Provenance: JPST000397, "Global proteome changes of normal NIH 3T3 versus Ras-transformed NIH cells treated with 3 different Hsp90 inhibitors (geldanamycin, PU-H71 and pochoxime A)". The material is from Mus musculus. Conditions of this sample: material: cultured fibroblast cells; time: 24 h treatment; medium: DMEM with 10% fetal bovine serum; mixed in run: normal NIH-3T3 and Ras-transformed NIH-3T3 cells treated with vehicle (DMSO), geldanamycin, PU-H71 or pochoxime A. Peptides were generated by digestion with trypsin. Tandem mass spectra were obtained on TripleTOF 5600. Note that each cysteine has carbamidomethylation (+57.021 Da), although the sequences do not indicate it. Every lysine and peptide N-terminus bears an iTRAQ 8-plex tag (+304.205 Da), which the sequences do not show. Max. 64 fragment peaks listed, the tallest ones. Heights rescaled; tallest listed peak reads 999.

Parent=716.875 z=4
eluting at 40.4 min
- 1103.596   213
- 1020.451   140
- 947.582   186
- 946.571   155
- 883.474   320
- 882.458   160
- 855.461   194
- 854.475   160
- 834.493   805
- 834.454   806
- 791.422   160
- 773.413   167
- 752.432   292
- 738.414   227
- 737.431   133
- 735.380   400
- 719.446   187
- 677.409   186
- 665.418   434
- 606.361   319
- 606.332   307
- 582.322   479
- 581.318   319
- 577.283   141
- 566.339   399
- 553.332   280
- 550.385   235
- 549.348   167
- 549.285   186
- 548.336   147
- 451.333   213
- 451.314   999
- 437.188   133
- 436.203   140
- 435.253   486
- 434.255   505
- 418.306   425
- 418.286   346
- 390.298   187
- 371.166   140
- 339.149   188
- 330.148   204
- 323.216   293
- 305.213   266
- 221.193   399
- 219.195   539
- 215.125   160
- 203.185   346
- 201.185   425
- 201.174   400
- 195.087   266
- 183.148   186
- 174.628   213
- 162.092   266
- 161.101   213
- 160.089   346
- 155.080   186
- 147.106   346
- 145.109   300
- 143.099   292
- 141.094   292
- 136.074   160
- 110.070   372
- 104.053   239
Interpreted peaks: [(451.314, "y1 +K"), (550.385, "y2 +V"), (665.418, "y3 +D"), (752.432, "y4 +S"), (883.474, "y5 +M"), (549.348, "b2 +IM"), (606.361, "b3 +G"), (719.446, "b4 +L"), (834.454, "b5 +D"), (390.298, "a1"), (104.053, "immonium M"), (110.070, "immonium H"), (136.074, "immonium Y"), (305.213, "whole tag")]
Ranked matches:
1) IMGLDLPDGGHLTHGYMSDVK - 90%
PTMs: only the fixed ones
Molecular formula: C112[13C]14H202N32[15N]2O37S2
Explained intensity: 27%
Backbone bonds with an ion: 9 of 20
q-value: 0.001
Organism: Mus musculus
Order taken from the database: I1-M2, L6-Y16